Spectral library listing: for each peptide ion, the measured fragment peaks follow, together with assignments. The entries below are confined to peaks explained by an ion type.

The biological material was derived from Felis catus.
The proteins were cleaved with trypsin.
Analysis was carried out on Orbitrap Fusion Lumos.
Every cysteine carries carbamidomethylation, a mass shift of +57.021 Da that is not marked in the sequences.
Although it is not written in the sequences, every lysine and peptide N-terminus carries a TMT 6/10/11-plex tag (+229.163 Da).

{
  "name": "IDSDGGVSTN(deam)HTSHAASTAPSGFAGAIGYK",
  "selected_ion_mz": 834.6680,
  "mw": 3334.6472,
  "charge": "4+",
  "ms2": [[110.071, 9, "immonium H"], [120.080, 11, "immonium F"], [185.128, 5, "internal AI"], [230.114, 17, "internal AAS"], [230.170, 17, "cleaved tag"], [242.113, 9, "internal PSG"], [313.150, 8, "internal APSG"], [343.254, 7, "b1"], [376.276, 20, "y1"], [458.282, 7, "b2"], [517.240, 7, "internal PSGFAG"], [539.339, 29, "y2"], [546.924, 10, "b14+++"], [570.604, 16, "b15+++"], [594.283, 18, "b16+++"], [596.361, 100, "y3"], [648.867, 6, "y11++"], [660.340, 17, "b4"], [709.444, 38, "y4"], [742.344, 9, "b13-H2O++"], [751.353, 12, "b13++"], [774.381, 11, "b6"], [780.483, 9, "y5"], [810.877, 14, "b14-H2O++"], [819.879, 14, "b14++"], [837.503, 30, "y6"], [846.390, 8, "b15-H2O++"], [852.737, 7, "b25+++"], [855.401, 16, "b15++"], [876.418, 7, "b26+++"], [881.918, 8, "b16-H2O++"], [890.920, 30, "b16++"], [975.947, 21, "b18-H2O++"], [984.958, 12, "b18++"], [1011.471, 59, "b19-H2O++"], [1020.479, 44, "b19++"], [1141.031, 12, "b22++"], [1176.557, 12, "b10"]]
}
Conf.: 95%

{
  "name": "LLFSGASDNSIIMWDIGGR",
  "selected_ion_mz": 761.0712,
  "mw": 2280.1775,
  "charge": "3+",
  "ms2": [[120.080, 59, "immonium F"], [159.091, 12, "immonium W"], [175.119, 26, "y1"], [230.170, 61, "cleaved tag"], [289.162, 13, "y3"], [315.260, 13, "a1"], [343.254, 45, "b1"], [402.246, 61, "y4"], [456.337, 27, "b2"], [517.272, 20, "y5"], [603.406, 28, "b3"], [690.435, 21, "b4"], [703.351, 33, "y6"], [747.460, 38, "b5"], [818.496, 38, "b6"], [834.391, 77, "y7"], [905.528, 24, "b7"], [947.475, 100, "y8"], [1020.555, 46, "b8"], [1134.599, 16, "b9"], [1203.618, 34, "b10-H2O"], [1221.625, 24, "b10"]]
}
Conf.: 90%

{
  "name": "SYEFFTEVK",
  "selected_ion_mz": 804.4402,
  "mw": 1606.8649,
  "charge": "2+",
  "ms2": [[120.080, 20, "immonium F"], [136.075, 19, "immonium Y"], [230.169, 100, "cleaved tag"], [289.206, 11, "a1"], [317.202, 36, "b1"], [376.275, 83, "y1"], [452.269, 13, "a2"], [475.342, 30, "y2"], [480.263, 20, "b2"], [581.309, 18, "a3"], [604.384, 18, "y3"], [609.306, 55, "b3"], [705.432, 21, "y4"], [728.378, 13, "a4"], [756.374, 34, "b4"], [795.433, 19, "parent-H2O++"], [852.498, 27, "y5"], [875.449, 12, "a5"], [903.441, 31, "b5"], [976.497, 6, "a6"], [999.564, 29, "y6"], [1004.490, 18, "b6"], [1128.609, 16, "y7"], [1133.529, 34, "b7"], [1232.596, 20, "b8"], [1291.668, 14, "y8"]]
}
Conf.: 99%